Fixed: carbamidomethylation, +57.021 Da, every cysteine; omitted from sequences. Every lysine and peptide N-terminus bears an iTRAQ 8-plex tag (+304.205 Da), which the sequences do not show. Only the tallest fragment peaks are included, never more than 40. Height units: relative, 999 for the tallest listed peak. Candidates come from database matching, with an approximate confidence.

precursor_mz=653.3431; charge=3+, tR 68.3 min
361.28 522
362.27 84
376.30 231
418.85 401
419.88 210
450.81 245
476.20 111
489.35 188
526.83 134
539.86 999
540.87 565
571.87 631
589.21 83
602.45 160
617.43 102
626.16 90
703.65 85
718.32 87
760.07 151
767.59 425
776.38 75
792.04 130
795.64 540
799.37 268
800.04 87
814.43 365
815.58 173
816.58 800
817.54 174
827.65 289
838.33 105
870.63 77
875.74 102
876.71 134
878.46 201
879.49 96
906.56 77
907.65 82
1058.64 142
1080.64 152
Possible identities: {"AILVDLEP[Oxidation]GTMDSVR with a sodium ion in place of a proton (+21.982 Da); the site is not settled": 0.30, "AILVDLEPGTM[Oxidation]DSVR plus a sodium ion in place of a proton (+21.982 Da), site not determined": 0.10}
The site of the modification is ambiguous.
Peaks accounted for for the first candidate:
361.28 522 y3
362.27 84 y3 M+1
376.30 231 b1
418.85 401 ?
419.88 210 ?
450.81 245 ?
476.20 111 y4
489.35 188 b2
526.83 134 ?
539.86 999 ?
540.87 565 ?
571.87 631 ?
589.21 83 ?
602.45 160 b3
617.43 102 ?
626.16 90 b9^2
703.65 85 ?
718.32 87 ?
760.07 151 ?
767.59 425 ?
776.38 75 ?
792.04 130 y14^2
795.64 540 ?
799.37 268 b12^2
800.04 87 ?
814.43 365 ?
815.58 173 ?
816.58 800 ?
817.54 174 ?
827.65 289 ?
838.33 105 ?
870.63 77 ?
875.74 102 ?
876.71 134 ?
878.46 201 y8
879.49 96 y8 M+1
906.56 77 ?
907.65 82 ?
1058.64 142 ?
1080.64 152 b7

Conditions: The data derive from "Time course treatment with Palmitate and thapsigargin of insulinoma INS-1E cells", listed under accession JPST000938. Sample: Rattus rattus. Sample conditions: material: INS-1E insulinoma cells; strain: INS-1E. The protein sample was treated with trypsin for digestion. MS/MS on LTQ Orbitrap Velos, fragmentation by CID. Expect fragment mass errors of up to 0.5 m/z.